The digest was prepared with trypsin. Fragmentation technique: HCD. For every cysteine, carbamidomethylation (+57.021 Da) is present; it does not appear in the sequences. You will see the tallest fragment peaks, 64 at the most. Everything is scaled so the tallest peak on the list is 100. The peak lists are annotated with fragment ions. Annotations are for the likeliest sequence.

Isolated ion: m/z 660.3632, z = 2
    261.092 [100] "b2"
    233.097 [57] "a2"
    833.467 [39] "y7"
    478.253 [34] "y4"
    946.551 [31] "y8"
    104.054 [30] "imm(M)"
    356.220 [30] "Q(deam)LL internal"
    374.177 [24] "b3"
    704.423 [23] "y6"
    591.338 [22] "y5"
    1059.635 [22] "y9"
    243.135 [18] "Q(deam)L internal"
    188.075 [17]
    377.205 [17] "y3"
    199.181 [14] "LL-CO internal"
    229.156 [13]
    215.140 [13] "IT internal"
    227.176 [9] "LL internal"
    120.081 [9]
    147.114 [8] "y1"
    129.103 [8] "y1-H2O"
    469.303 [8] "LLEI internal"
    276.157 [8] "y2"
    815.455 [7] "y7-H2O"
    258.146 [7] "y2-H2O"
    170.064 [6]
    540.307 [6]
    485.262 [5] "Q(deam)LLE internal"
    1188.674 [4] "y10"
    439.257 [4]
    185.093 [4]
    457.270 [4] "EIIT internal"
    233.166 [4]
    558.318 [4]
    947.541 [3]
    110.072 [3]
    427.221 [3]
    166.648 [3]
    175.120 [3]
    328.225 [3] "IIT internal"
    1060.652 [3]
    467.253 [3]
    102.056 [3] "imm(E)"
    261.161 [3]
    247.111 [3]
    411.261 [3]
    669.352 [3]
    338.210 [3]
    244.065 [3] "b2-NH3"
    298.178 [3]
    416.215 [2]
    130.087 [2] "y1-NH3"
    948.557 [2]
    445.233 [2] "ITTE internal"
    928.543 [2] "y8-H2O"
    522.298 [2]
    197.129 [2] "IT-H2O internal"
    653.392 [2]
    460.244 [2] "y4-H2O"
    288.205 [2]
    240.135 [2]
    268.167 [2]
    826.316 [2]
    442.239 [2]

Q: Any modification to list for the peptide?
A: Reportable modification: yes; deamidation on Q2.

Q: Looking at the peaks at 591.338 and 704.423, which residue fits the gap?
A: Difference 113.085, in line with leucine or isoleucine (L/I) (residue mass 113.084).

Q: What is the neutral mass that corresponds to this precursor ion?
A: 1318.712 Da, found by subtracting 1.00728 from the m/z and multiplying the difference by 2.

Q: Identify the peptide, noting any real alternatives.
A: MQ(deam)LLEIITTEK
Match probability: 0.99

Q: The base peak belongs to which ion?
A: What appears at m/z 261.092 is b2, namely the first 2 residues (MQ), charge 1+.

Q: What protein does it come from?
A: Trifunctional enzyme subunit alpha, mitochondrial (HADHA, P40939), residues 506 to 516.

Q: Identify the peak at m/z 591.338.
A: m/z 591.338 corresponds to y5, i.e. the last 5 residues (ITTEK), charge 1+.

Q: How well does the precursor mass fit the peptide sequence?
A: The deviation from the calculated m/z of 660.3600 is +4.9 ppm.